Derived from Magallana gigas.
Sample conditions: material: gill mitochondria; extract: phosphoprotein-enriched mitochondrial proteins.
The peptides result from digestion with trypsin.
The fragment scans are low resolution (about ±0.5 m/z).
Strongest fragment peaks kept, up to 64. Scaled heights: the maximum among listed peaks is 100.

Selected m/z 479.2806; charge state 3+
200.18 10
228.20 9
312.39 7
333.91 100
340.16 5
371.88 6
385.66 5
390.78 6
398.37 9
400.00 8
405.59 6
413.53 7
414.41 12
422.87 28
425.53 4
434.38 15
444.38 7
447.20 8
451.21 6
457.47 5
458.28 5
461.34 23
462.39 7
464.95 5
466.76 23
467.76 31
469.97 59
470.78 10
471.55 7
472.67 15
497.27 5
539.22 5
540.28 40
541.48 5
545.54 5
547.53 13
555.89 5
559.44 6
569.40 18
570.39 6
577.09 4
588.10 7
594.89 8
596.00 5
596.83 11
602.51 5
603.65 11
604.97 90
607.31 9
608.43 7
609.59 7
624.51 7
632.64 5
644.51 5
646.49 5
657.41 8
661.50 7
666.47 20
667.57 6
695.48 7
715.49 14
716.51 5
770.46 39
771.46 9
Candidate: NLDADKIPPLIAR (confidence 99%)
Modifications: none; Precursor mass error: +0.4 ppm; Backbone bonds with an ion: 6 of 12; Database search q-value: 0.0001; Taxon: Magallana gigas; Observed mass: 1434.820 Da; Stretches of unproven order: A4-K6, P9-R13
Peak assignments:
ion	m/z
a2	200.18
b2	228.20
y6^2+	333.91
b8^2+	434.38
y10^2+	547.53
y5	569.40
y5 isotope	570.39
y11^2+	604.97
b6	657.41
y12^2+	661.50
y6	666.47
y6 isotope	667.57
b7	770.46
b7 isotope	771.46